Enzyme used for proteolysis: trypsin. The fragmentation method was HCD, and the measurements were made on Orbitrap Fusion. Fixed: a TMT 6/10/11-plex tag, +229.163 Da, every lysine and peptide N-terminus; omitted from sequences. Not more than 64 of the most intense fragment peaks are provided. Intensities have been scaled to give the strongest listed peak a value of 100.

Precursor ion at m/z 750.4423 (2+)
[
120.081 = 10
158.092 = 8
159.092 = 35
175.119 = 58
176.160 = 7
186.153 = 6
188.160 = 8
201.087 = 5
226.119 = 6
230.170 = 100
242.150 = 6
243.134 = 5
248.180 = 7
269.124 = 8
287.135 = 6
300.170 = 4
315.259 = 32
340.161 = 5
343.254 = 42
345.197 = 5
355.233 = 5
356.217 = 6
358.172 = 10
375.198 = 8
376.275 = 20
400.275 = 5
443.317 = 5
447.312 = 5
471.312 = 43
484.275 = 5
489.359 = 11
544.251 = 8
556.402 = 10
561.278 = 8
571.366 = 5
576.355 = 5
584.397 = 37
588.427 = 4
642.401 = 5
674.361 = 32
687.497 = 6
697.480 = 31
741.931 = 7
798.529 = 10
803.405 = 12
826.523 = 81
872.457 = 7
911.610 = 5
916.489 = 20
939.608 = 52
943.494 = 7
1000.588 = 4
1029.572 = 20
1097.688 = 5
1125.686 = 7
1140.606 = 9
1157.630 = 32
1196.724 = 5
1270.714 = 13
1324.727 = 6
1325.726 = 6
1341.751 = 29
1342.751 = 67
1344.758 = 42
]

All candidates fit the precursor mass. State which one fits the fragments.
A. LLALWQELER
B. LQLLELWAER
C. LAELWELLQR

B, i.e. LQLLELWAER.

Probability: 0.99
Fragment assignments: y1-NH3 = 158.092 | imm. W = 159.092 | y1 = 175.119 | internal-AE = 201.087 | intact tag = 230.170 | internal-QL = 242.150 | internal-LE = 243.134 | y2-NH3 = 287.135 | internal-LW = 300.170 | a1 = 315.259 | b1 = 343.254 | internal-QLL = 355.233 | internal-LLE = 356.217 | y3-NH3 = 358.172 | y3 = 375.198 | a2 = 443.317 | b2 = 471.312 | internal-QLLE = 484.275 | y4-NH3 = 544.251 | a3 = 556.402 | y4 = 561.278 | b3 = 584.397 | y5 = 674.361 | b4 = 697.480 | prec-NH3²⁺ = 741.931 | a5 = 798.529 | y6 = 803.405 | b5 = 826.523 | a6 = 911.610 | y7 = 916.489 | b6 = 939.608 | y8 = 1029.572 | a7 = 1097.688 | b7 = 1125.686 | y9-NH3 = 1140.606 | y9 = 1157.630 | b8 = 1196.724